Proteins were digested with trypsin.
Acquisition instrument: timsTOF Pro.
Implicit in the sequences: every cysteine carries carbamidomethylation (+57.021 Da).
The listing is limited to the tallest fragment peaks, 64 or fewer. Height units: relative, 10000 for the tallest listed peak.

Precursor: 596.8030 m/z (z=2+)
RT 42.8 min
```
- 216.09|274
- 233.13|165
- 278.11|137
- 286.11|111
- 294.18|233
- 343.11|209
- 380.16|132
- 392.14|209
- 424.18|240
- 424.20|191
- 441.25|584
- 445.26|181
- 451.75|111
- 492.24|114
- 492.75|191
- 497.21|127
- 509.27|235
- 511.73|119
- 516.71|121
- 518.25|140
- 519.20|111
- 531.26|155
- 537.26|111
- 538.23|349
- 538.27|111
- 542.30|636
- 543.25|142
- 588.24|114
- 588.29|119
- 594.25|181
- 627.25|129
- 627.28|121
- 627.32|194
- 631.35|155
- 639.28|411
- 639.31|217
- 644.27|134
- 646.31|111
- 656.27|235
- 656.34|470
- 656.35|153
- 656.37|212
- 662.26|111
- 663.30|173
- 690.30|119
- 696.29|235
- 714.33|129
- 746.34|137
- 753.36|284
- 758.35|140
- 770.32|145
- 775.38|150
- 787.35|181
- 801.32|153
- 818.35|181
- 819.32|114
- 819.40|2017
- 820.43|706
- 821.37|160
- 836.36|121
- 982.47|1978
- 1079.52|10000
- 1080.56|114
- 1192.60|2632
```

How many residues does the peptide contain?
Residues: 9.

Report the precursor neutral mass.
Multiplying (m/z − 1.00728) by 2 gives a neutral mass of 1191.591 Da.

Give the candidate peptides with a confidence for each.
{"LPYYNTFFK": 0.99}

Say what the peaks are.
| m/z | ion |
|---|---|
| 216.09 | internal NT |
| 278.11 | internal YN |
| 294.18 | y2 |
| 441.25 | y3 |
| 509.27 | a4 |
| 531.26 | y8-H2O^2+ |
| 537.26 | b4 |
| 538.23 | internal PYYN |
| 542.30 | y4 |
| 588.29 | parent-NH3^2+ |
| 639.28 | internal PYYNT |
| 639.31 | y5-NH3 |
| 656.34 | y5 |
| 819.40 | y6 |
| 982.47 | y7 |
| 1079.52 | y8 |
| 1192.60 | parent |

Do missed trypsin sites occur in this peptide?
Count: 0.

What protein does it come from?
Acetyl ornithine aminotransferase (CCNA_03233, A0A0H3CBV1), residues 86 to 94.

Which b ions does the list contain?
b4.

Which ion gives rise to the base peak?
At m/z 1079.52: y8, corresponding to the last 8 residues (PYYNTFFK), charge 1+.